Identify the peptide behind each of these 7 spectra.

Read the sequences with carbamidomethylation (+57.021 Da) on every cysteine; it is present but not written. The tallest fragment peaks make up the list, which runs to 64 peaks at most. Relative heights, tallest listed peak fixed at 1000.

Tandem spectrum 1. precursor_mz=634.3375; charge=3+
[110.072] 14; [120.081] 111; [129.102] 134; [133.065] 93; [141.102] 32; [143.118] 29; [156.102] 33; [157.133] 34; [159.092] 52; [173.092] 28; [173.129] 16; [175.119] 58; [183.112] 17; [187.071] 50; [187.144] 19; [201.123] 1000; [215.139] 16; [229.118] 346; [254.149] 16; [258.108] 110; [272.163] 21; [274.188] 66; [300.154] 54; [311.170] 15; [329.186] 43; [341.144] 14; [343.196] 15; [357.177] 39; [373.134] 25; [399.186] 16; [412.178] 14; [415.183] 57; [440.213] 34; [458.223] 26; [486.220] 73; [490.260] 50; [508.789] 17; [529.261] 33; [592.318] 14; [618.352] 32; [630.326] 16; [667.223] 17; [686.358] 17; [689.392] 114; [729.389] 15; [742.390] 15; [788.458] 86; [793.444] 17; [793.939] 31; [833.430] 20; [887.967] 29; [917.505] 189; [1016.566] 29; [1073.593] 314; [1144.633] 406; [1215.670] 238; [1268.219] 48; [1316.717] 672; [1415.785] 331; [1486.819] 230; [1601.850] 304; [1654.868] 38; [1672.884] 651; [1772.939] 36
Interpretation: DIADAVTAAGVEVAKSEVR
How sure: confident, 99%
Not ruled out: none
Bonds covered: 16 of 18
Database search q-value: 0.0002
From protein: Large ribosomal subunit protein bL9 (rplI, P0A7R3)
Order not shown by the fragments: D1-I2, S16-E17
Labelled peaks: internal TA = 173.092 | y1 = 175.119 | internal AD = 187.071 | a2 = 201.123 | b2 = 229.118 | internal ADA = 258.108 | a3 = 272.163 | y2 = 274.188 | b3 = 300.154 | internal AVTA = 343.196 | internal ADAV = 357.177 | b4 = 415.183 | a5 = 458.223 | b5 = 486.220 | y4 = 490.260 | y9^2 = 508.789 | y5 = 618.352 | y6 = 689.392 | y7 = 788.458 | y8 = 917.505 | y9 = 1016.566 | y10 = 1073.593 | y11 = 1144.633 | y12 = 1215.670 | y13 = 1316.717 | y14 = 1415.785 | y15 = 1486.819 | y16 = 1601.850 | y17-H2O = 1654.868 | y17 = 1672.884

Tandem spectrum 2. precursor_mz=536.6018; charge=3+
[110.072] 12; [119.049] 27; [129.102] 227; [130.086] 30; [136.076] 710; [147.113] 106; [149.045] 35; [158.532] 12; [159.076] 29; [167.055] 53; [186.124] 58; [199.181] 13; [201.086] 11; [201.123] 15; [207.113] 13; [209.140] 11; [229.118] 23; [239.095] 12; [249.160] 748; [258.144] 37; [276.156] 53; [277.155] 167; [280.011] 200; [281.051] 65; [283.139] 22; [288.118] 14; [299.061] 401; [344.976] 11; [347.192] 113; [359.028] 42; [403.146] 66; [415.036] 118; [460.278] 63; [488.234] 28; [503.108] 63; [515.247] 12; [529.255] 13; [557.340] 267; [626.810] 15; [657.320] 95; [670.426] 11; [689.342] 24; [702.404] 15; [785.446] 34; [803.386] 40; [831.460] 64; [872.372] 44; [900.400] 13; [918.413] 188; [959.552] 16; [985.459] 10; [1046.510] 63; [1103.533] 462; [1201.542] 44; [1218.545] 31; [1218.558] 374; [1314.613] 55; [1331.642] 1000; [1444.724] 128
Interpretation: YILDGKDNNDIAEK
How sure: confident, 99%
Not ruled out: none
Bonds covered: 12 of 13
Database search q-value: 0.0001
From protein: DNA-binding transcriptional activator EvgA (evgA, P0ACZ6)
Order not shown by the fragments: N9-D10
Labelled peaks: y1-H2O = 129.102 | y1-NH3 = 130.086 | imm. Y = 136.076 | y1 = 147.113 | internal GK = 186.124 | internal AE = 201.086 | internal LD-CO = 201.123 | internal LD = 229.118 | a2 = 249.160 | y2-H2O = 258.144 | y2 = 276.156 | b2 = 277.155 | y3 = 347.192 | y4 = 460.278 | y9-NH3^2 = 515.247 | y12-H2O^2 = 657.320 | y6 = 689.342 | y7 = 803.386 | y8-H2O = 900.400 | y8 = 918.413 | y9 = 1046.510 | y10 = 1103.533 | y11-NH3 = 1201.542 | y11 = 1218.558 | y12 = 1331.642 | y13 = 1444.724

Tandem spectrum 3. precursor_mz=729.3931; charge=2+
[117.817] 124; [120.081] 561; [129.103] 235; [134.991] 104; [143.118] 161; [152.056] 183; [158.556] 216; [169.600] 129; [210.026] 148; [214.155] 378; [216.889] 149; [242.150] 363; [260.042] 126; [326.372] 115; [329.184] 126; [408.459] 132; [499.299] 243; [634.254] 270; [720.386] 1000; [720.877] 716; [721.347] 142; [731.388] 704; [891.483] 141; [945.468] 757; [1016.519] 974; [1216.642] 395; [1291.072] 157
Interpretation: QLSIADVMTPGGIR
How sure: probable, 90%
Not ruled out: none
Bonds covered: 5 of 13
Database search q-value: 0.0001
From protein: Arabinose 5-phosphate isomerase KdsD (kdsD, Q8X9J0)
Order not shown by the fragments: Q1-L2, A5-V7, M8-T9, P10-R14
Labelled peaks: a2 = 214.155 | b2 = 242.150 | b3 = 329.184 | y5 = 499.299 | parent-H2O^2 = 720.386 | parent-NH3^2 = 720.877 | y7 = 731.388 | y10 = 1016.519 | y12 = 1216.642

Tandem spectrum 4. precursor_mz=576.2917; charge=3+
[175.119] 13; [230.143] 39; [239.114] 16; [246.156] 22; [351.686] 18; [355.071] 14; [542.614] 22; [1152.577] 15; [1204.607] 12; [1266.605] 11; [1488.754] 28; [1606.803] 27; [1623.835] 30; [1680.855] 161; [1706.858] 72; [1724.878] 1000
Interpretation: THGLNPNNLNKYDAR
How sure: probable, 90%
Not ruled out: none
Bonds covered: 5 of 14
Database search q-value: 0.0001
From protein: Phosphoenolpyruvate synthase regulatory protein (ppsR, P0A8A6)
Order not shown by the fragments: G3-N5, P6-D13
Labelled peaks: y1 = 175.119 | b2 = 239.114 | y2 = 246.156 | y14^3 = 542.614 | y10 = 1204.607 | y13 = 1488.754

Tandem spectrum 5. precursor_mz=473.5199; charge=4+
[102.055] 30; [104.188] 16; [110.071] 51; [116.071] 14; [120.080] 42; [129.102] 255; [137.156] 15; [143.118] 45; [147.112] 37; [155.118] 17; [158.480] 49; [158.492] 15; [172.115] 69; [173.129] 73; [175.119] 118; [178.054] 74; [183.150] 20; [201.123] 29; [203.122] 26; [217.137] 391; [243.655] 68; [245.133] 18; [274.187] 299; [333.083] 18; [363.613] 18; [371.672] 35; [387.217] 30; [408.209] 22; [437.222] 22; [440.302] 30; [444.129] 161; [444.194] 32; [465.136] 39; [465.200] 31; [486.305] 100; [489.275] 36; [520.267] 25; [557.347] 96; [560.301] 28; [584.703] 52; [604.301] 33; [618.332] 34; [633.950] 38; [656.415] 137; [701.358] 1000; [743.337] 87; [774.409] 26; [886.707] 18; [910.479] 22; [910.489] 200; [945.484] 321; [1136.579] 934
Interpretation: KVMVVVVPEHGGALKGDR
How sure: probable, 90%
Not ruled out: none
Bonds covered: 7 of 17
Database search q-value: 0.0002
From protein: Cellulose biosynthesis protein BcsG (bcsG, P37659)
Order not shown by the fragments: K1-V5, G11-D17
Labelled peaks: imm. E = 102.055 | imm. H = 110.071 | y1 = 175.119 | y8^2 = 387.217 | y10^2 = 520.267 | b5 = 557.347 | y12^2 = 618.332 | b6 = 656.415 | y9 = 910.489 | y11 = 1136.579

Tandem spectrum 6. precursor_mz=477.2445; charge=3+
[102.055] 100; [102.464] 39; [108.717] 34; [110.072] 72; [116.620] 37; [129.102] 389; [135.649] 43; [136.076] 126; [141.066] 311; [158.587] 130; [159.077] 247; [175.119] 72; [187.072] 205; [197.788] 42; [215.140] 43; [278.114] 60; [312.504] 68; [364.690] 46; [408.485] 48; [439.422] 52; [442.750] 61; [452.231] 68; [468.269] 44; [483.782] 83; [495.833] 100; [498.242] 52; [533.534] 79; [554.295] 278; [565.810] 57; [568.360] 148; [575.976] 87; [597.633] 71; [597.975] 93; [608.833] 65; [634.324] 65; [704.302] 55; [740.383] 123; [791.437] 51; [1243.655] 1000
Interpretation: GEGGYLLNKHGER
How sure: probable, 90%
Not ruled out: none
Bonds covered: 5 of 12
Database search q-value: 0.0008
From protein: Succinate dehydrogenase flavoprotein subunit (sdhA, P0AC43)
Order not shown by the fragments: G1-E2, G3-Y5, N8-K9, H10-E12
Labelled peaks: imm. E = 102.055 | imm. H = 110.072 | imm. Y = 136.076 | a2 = 159.077 | y1 = 175.119 | b2 = 187.072 | internal GGY = 278.114 | y8^2 = 483.782 | y4 = 498.242 | y6 = 740.383 | y11 = 1243.655

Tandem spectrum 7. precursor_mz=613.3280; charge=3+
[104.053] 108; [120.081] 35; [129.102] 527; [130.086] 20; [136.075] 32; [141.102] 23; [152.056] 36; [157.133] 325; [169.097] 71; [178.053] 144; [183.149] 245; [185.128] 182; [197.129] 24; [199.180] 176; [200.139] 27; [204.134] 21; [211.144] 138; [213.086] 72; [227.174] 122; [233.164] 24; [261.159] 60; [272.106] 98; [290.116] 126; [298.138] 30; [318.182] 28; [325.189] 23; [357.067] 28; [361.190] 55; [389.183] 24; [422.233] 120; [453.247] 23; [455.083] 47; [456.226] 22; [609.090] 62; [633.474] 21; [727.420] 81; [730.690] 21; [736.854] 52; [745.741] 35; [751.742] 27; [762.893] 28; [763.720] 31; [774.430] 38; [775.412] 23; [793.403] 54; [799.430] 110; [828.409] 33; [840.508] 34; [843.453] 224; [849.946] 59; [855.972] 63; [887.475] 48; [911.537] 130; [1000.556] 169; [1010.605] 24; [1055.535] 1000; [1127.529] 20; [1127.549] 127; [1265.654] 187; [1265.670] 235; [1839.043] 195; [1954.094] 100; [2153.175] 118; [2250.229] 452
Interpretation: ALMSAVPIPDPDLEKNK
How sure: probable, 90%
Not ruled out: none
Bonds covered: 5 of 16
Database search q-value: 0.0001
From protein: Oligopeptide transport ATP-binding protein OppF (oppF, P77737)
Order not shown by the fragments: A1-L2, M3-V6, P7-I8, P9-D10, P11-K15, N16-K17
Labelled peaks: imm. M = 104.053 | y1-H2O = 129.102 | y1-NH3 = 130.086 | a2 = 157.133 | b2 = 185.128 | y2 = 261.159 | internal MSA-H2O = 272.106 | internal MSA = 290.116 | internal MSAV = 389.183 | y7^2 = 422.233 | b5-H2O = 456.226 | y7 = 843.453 | y9 = 1055.535 | y11 = 1265.670

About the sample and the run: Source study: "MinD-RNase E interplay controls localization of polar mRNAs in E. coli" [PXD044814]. The sample was taken from Escherichia coli. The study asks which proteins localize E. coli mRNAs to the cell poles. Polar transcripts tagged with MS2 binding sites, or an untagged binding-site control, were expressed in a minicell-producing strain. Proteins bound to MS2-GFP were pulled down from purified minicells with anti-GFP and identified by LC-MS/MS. The digest was prepared with trypsin. Instrument used: Q Exactive Plus. Processing: isotope clusters collapsed and converted to charge 1; other peaks left as measured.